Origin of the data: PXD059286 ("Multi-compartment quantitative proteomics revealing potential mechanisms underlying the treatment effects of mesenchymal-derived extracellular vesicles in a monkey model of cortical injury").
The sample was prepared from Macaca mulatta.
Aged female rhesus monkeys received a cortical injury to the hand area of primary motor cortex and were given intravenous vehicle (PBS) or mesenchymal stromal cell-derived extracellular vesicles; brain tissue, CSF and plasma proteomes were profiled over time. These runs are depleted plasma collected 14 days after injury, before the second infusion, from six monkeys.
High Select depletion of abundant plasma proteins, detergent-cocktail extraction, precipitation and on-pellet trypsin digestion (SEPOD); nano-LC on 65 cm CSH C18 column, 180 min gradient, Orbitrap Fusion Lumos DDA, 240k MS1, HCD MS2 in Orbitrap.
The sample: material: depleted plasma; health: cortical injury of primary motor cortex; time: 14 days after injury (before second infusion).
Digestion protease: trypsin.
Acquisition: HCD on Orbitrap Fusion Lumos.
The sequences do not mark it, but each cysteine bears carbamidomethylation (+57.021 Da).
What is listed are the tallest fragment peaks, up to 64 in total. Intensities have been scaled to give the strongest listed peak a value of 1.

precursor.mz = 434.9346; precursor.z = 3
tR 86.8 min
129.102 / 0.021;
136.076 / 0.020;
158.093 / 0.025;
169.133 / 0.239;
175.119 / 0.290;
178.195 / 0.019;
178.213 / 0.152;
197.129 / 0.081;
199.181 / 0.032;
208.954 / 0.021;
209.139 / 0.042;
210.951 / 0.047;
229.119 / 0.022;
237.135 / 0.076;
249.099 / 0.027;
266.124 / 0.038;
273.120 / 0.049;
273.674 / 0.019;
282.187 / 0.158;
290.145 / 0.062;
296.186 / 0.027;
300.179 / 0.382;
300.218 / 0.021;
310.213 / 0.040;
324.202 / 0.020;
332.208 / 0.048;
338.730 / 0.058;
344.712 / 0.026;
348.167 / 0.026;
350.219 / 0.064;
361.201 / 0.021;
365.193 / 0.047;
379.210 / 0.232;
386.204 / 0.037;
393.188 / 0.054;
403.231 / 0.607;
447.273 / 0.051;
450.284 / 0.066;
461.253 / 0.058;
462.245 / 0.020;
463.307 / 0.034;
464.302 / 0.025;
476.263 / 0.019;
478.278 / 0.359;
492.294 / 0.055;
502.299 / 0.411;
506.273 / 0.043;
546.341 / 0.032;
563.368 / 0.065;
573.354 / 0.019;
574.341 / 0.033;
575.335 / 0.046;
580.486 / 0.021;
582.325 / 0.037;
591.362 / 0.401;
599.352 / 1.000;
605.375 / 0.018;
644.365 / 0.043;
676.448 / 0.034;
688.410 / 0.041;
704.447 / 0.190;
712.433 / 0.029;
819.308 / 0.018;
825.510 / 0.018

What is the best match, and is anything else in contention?
#1 LQHVLLPVLDR (99%)

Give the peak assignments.
ion	m/z
y1	175.119
y2	290.145
y3	403.231
y4	502.299
y5	599.352
y5(2+)	300.179
y6	712.433
b3	379.210
b4	478.278
b5	591.362
b5(2+)	296.186
b6	704.447
y1-17	158.093
y2-17	273.120
y3-17	386.204
y5-17	582.325
b3-18	361.201
b4-17	461.253
b5-18	573.354
b5-17	574.341
a4	450.284
a5	563.368
a6	676.448
internal PV-28	169.133
internal PV	197.129
internal HV-28	209.139
internal LD	229.119
internal HV	237.135
internal QH	266.124
internal LPV	310.213
internal HVL	350.219
internal QHV	365.193

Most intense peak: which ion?
m/z 599.352 is labelled y5, which refers to the last 5 residues (PVLDR), charge 1+.

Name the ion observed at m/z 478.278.
m/z 478.278 is labelled b4, which refers to the first 4 residues (LQHV), charge 1+.

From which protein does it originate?
Complement factor D (CFD, F6YBP7), residues 173 to 183.

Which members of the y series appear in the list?
y1, y2, y3, y4, y5 and y6.